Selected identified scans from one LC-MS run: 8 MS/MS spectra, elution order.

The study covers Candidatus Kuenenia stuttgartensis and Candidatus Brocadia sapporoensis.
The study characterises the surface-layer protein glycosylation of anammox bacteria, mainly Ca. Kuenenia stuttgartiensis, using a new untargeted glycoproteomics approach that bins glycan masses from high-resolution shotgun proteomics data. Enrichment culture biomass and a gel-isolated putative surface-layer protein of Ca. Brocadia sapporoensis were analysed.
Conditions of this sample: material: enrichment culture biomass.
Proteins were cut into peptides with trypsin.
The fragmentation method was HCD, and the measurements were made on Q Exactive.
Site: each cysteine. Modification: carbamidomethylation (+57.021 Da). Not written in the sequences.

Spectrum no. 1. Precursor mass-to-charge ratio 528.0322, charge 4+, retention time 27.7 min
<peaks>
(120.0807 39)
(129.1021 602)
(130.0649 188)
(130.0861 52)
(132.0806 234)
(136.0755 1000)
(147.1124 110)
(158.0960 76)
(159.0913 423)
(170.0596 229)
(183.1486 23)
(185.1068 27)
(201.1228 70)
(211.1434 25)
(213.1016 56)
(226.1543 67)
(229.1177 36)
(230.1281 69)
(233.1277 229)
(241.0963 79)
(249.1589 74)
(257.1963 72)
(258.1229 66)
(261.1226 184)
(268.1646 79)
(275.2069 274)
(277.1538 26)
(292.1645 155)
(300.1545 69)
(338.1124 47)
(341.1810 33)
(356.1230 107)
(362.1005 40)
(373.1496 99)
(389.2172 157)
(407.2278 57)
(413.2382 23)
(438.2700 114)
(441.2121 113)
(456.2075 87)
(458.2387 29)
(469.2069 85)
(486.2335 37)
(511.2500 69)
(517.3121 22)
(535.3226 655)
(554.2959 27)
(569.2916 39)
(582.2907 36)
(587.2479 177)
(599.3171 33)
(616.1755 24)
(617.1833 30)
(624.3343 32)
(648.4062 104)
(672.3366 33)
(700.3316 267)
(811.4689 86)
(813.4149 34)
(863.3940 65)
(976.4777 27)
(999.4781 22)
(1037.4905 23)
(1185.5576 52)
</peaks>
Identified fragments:
147.1124  y1
275.2069  y2
438.2700  y3
535.3226  y4
268.1646  y4 2+
648.4062  y5
811.4689  y6
258.1229  b2
373.1496  b3
486.2335  b4
599.3171  b5
1185.5576  b10
129.1021  y1-H2O
130.0861  y1-NH3
257.1963  y2-H2O
517.3121  y4-H2O
1037.4905  b9-NH3
230.1281  a2
458.2387  a4
183.1486  int LP-CO
201.1228  int DI-CO
211.1434  int LP
226.1543  int PK
229.1177  int DI
233.1277  int PY-CO
249.1589  int LY-CO
261.1226  int PY
277.1538  int LY
292.1645  int YK
300.1545  int ADI
341.1810  int PKD
362.1005  int DDM
389.2172  int PYK
413.2382  int ADIL
456.2075  int PKDD
587.2479  int PKDDM
700.3316  int PKDDML
136.0755  imm Y
159.0913  imm W
First choice: WADILPKDDMLYLPYKK
Confidence in the match: confident
Other possibilities: none
Calculated mass: 2108.1016 Da
Precursor error: -0.9 ppm
Bond coverage: 11 of 16
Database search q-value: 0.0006
Source protein: Hypothetical (Triheme) protein (KsCSTR_28140, Q1Q0T9)
Taxon: Kuenenia stuttgartiensis
Residues whose order the peaks leave open: W1-A2, P6-M10

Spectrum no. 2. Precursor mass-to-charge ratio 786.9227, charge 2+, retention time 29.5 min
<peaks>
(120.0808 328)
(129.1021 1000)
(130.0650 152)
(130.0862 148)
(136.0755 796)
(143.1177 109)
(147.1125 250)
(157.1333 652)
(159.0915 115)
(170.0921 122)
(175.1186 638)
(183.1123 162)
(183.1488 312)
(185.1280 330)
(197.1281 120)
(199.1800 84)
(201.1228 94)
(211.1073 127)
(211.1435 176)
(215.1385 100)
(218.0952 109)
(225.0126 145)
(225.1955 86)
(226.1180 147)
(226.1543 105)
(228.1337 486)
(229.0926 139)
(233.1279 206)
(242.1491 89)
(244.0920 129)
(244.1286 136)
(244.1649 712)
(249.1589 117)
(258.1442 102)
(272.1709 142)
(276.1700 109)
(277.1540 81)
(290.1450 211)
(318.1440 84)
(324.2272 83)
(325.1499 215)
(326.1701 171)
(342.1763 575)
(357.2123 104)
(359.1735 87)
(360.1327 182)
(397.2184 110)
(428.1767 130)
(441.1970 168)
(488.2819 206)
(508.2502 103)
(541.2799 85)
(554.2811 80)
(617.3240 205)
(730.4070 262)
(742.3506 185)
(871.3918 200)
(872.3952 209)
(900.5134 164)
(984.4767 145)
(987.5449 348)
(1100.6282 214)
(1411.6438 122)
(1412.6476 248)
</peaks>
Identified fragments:
147.1125  y1
488.2819  y4
617.3240  y5
730.4070  y6
900.5134  y8
987.5449  y9
1100.6282  y10
228.1337  b2
342.1763  b3
129.1021  y1-H2O
130.0862  y1-NH3
357.2123  y3-NH3
211.1073  b2-NH3
325.1499  b3-NH3
258.1442  int LSG
359.1735  int NML
360.1327  int NNM
First choice: LNNMLSGILENNLK
Confidence in the match: confident
Other possibilities: none
Calculated mass: 1571.8341 Da
Precursor error: -2.1 ppm
Bond coverage: 9 of 13
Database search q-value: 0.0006
Source protein: Cytochrome c (KsCSTR_05410, Q1Q048)
Taxon: Kuenenia stuttgartiensis
Residues whose order the peaks leave open: L1-N2, G7-I8, N11-L13

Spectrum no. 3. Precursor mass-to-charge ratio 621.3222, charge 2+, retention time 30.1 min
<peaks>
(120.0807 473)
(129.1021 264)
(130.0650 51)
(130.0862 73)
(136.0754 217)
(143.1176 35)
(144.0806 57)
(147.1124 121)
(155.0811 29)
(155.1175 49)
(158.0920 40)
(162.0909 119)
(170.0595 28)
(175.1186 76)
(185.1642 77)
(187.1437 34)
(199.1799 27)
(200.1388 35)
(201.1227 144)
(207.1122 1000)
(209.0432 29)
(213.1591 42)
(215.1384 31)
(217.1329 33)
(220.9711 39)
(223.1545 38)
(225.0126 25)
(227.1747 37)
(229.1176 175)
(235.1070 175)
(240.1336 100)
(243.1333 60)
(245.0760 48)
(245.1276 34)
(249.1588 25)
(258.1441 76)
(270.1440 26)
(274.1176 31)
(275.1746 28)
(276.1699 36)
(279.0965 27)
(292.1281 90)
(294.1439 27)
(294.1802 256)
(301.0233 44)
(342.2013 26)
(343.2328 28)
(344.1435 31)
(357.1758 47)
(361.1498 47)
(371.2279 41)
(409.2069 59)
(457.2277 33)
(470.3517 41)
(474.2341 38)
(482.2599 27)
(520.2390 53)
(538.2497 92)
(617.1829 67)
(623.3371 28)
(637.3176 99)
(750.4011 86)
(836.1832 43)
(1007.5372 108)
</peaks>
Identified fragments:
147.1124  y1
294.1802  y2
409.2069  y3
538.2497  y4
637.3176  y5
750.4011  y6
1007.5372  y9
235.1070  b2
292.1281  b3
129.1021  y1-H2O
130.0862  y1-NH3
276.1699  y2-H2O
520.2390  y4-H2O
274.1176  b3-H2O
361.1498  b4-H2O
474.2341  b5-H2O
207.1122  a2
185.1642  int LV-CO
199.1799  int LL-CO
201.1227  int SL
213.1591  int LV
227.1747  int LL
229.1176  int VE
240.1336  int GSL-H2O
245.0760  int ED
258.1441  int GSL
342.2013  int LVE
344.1435  int VED
371.2279  int GSLL
457.2277  int LVED
120.0807  imm F
First choice: SFGSLLVEDFK
Confidence in the match: confident
Other possibilities: none
Calculated mass: 1240.6340 Da
Precursor error: -3.3 ppm
Bond coverage: 8 of 10
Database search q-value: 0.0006
Source protein: Small ribosomal subunit protein uS3 (rpsC, Q1Q151)
Taxon: Kuenenia stuttgartiensis
Residues whose order the peaks leave open: S1-F2, S4-L5

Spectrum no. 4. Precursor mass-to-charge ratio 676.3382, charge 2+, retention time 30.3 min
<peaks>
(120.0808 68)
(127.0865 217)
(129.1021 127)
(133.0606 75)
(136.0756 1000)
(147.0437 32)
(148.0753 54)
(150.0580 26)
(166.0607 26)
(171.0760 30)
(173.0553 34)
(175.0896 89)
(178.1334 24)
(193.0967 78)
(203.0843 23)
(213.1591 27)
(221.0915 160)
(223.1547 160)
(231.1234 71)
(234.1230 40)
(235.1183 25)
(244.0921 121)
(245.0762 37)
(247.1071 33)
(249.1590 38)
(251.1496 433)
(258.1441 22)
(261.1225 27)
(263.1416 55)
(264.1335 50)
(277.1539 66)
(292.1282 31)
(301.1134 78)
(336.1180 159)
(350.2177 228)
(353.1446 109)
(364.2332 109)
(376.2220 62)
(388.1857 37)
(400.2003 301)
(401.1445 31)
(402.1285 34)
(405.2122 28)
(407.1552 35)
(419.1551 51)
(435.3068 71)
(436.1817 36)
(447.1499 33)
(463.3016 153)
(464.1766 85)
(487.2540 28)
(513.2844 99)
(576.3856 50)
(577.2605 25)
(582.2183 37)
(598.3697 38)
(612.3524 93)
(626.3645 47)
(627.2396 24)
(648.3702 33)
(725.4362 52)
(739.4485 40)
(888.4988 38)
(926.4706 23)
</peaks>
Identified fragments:
150.0580  y1
263.1416  y2
400.2003  y3
513.2844  y4
612.3524  y5
725.4362  y6
888.4988  y7
221.0915  b2
336.1180  b3
464.1766  b4
627.2396  b5
447.1499  b4-NH3
193.0967  a2
436.1817  a4
301.1134  int GDQ
350.2177  int VLH
364.2332  int LHL
376.2220  int YIV
405.2122  int QYI
407.1552  int DQY
463.3016  int IVLH
136.0756  imm Y
First choice: YGDQYIVLHLM
Confidence in the match: confident
Other possibilities: none
Calculated mass: 1350.6642 Da
Precursor error: -1.7 ppm
Bond coverage: 9 of 10
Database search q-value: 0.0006
Source protein: Bacterioferritin (bfr, Q1Q315)
Taxon: Kuenenia stuttgartiensis
Residues whose order the peaks leave open: Y1-G2

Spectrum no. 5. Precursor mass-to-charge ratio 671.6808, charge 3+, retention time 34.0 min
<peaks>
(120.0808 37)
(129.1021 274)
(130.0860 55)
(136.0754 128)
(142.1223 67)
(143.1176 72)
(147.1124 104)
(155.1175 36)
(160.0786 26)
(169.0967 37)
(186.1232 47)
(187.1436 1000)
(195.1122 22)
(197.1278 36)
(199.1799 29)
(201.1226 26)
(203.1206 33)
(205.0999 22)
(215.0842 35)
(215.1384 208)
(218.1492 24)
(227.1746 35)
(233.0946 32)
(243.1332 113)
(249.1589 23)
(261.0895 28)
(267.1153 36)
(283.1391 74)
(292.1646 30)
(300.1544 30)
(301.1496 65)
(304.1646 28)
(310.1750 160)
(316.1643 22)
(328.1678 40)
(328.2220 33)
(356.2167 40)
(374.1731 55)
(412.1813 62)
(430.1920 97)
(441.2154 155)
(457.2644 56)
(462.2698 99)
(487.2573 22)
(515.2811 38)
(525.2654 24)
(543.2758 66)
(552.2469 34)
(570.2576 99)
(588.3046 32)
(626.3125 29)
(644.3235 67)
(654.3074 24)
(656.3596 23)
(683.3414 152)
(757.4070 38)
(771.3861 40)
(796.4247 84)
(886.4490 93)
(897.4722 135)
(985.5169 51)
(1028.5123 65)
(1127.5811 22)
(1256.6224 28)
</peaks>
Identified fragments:
147.1124  y1
310.1750  y2
441.2154  y3
570.2576  y4
683.3414  y5
796.4247  y6
897.4722  y7
1028.5123  y8
1127.5811  y9
1256.6224  y10
215.1384  b2
515.2811  b5
644.3235  b6
757.4070  b7
886.4490  b8
985.5169  b9
129.1021  y1-H2O
130.0860  y1-NH3
292.1646  y2-H2O
552.2469  y4-H2O
197.1278  b2-H2O
626.3125  b6-H2O
187.1436  a2
186.1232  int GK
199.1799  int LL-CO
205.0999  int MT-CO
215.0842  int MT-H2O
227.1746  int LL
233.0946  int MT
243.1332  int EI
261.0895  int EM
301.1496  int DGK
328.2220  int TLL
356.2167  int LLE
374.1731  int LEM
430.1920  int DGKE
457.2644  int TLLE
487.2573  int LLEM
136.0754  imm Y
First choice: TIDGKEIEVMTLLEMYK
Confidence in the match: confident
Other possibilities: none
Calculated mass: 2012.0210 Da
Precursor error: -0.2 ppm
Bond coverage: 13 of 16
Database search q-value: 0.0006
Source protein: Nitrite oxidoreductase subunit A (narG, Q1PZD8)
Taxon: Kuenenia stuttgartiensis
Residues whose order the peaks leave open: T1-I2, D3-K5

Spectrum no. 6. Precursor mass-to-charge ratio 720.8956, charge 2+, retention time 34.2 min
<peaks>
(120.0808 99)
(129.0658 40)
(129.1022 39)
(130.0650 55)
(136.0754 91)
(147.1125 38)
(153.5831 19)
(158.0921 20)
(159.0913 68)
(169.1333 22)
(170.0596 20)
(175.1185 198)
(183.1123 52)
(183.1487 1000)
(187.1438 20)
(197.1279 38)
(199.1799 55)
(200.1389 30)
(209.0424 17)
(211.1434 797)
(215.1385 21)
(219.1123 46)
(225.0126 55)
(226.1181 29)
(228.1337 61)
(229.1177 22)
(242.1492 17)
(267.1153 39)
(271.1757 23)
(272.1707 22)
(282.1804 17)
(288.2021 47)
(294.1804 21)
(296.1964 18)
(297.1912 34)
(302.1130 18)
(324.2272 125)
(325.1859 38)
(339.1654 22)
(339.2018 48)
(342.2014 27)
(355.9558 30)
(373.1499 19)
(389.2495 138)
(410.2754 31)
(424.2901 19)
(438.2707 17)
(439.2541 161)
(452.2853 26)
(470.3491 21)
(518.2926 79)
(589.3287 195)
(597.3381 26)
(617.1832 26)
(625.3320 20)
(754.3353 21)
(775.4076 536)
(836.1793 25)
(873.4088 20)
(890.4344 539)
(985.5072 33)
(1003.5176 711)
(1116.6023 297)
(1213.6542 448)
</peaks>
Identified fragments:
175.1185  y1
288.2021  y2
389.2495  y3
518.2926  y4
589.3287  y5
775.4076  y6
890.4344  y7
1003.5176  y8
1116.6023  y9
1213.6542  y10
129.0658  b2
228.1337  b3
325.1859  b4
438.2707  b5
158.0921  y1-NH3
271.1757  y2-NH3
873.4088  y7-NH3
985.5072  y8-H2O
200.1389  a3
297.1912  a4
410.2754  a5
169.1333  int VP-CO
183.1487  int PL-CO
187.1438  int TI-CO
197.1279  int VP
211.1434  int PL
215.1385  int TI
229.1177  int LD
302.1130  int DW
324.2272  int PLL
342.2014  int LLD
373.1499  int DWA
439.2541  int PLLD
625.3320  int PLLDW
159.0913  imm W
First choice: AGVPLLDWAETIR
Confidence in the match: confident
Other possibilities: none
Calculated mass: 1439.7773 Da
Precursor error: -0.4 ppm
Bond coverage: 11 of 12
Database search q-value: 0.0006
Source protein: Hemerythrin-like domain-containing protein (KsCSTR_01370, Q1PV08)
Taxon: Kuenenia stuttgartiensis
Residues whose order the peaks leave open: A1-G2

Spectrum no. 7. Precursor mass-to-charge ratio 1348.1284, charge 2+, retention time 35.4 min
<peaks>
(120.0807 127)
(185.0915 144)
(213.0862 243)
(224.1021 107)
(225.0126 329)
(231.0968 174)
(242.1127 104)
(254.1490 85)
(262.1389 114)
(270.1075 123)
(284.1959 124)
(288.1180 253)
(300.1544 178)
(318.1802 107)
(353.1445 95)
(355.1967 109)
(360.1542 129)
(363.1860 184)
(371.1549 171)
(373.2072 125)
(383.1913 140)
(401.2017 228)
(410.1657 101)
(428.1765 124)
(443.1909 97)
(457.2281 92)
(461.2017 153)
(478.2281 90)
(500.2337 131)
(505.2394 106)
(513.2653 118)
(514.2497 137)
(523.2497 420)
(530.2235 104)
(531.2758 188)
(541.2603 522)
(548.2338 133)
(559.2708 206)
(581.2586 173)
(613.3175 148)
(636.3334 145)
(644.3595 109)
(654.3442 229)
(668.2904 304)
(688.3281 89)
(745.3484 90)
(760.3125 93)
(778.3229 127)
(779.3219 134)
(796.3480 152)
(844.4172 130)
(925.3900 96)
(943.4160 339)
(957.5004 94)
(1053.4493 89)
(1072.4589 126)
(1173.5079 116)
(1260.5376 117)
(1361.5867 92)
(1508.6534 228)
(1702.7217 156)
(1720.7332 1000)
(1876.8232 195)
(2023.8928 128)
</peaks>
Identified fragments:
262.1389  y2
363.1860  y3
581.2586  y5
668.2904  y6
796.3480  y7
943.4160  y8
1072.4589  y9
1173.5079  y10
1260.5376  y11
1361.5867  y12
1508.6534  y13
1720.7332  y15
1876.8232  y17
2023.8928  y18
559.2708  b6
779.3219  y7-NH3
1702.7217  y15-H2O
242.1127  b3-H2O
371.1549  b4-H2O
428.1765  b5-H2O
541.2603  b6-H2O
654.3442  b7-H2O
957.5004  b10-H2O
531.2758  a6
185.0915  int PD-CO
213.0862  int PD
231.0968  int TE
254.1490  int GVP
270.1075  int TEG-H2O
284.1959  int GLI
288.1180  int TEG
300.1544  int EGL
318.1802  int IFG
360.1542  int PDF
401.2017  int TEGL
461.2017  int PDFT
548.2338  int PDFTS
120.0807  imm F
First choice: GTTEGLIFGVPDFTSTEFQSSMTDK
Confidence in the match: confident
Other possibilities: none
Calculated mass: 2694.2371 Da
Precursor error: +1.9 ppm
Bond coverage: 15 of 24
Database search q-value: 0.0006
Source protein: Class I small soluble cyt c (naxS, Q1Q7P3)
Taxon: Kuenenia stuttgartiensis
Residues whose order the peaks leave open: G1-L6, G9-V10, P11-D12, S21-M22, D24-K25

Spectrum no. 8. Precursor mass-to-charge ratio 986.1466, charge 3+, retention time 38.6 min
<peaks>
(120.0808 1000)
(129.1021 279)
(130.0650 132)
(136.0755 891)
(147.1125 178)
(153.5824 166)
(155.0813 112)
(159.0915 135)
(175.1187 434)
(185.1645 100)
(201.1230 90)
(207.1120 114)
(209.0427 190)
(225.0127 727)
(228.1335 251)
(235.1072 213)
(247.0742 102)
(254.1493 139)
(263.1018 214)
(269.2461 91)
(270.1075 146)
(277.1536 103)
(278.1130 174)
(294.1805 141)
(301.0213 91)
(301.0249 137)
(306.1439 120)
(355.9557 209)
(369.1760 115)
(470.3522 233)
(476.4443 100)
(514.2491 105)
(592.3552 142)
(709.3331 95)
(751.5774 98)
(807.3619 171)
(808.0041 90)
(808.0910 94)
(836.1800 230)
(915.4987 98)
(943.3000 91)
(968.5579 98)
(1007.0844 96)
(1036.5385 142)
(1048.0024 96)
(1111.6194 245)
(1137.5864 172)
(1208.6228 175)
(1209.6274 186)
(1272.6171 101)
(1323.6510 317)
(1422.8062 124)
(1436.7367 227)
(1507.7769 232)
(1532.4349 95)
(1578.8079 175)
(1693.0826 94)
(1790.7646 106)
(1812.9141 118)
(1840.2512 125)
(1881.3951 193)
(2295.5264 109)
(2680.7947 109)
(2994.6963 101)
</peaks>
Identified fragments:
175.1187  y1
592.3552  y5
1036.5385  y9
1137.5864  y10
1208.6228  y11
1323.6510  y12
1436.7367  y13
1507.7769  y14
1578.8079  y15
1812.9141  y17
263.1018  b2
235.1072  a2
228.1335  int GVA
306.1439  int AYA
120.0808  imm F
136.0755  imm Y
1209.6274  y11 M+1
First choice: FDMGFYNLGVAYAAIDATDESIAAFKR
Confidence in the match: fairly confident
Other possibilities: none
Calculated mass: 2955.4113 Da
Precursor error: +2.3 ppm
Bond coverage: 11 of 26
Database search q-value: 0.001
Source protein: Uncharacterized protein (KsCSTR_19790, Q1Q2M4)
Taxon: Kuenenia stuttgartiensis
Residues whose order the peaks leave open: F1-D2, M3-V10, A11-Y12, D19-I22, A23-K26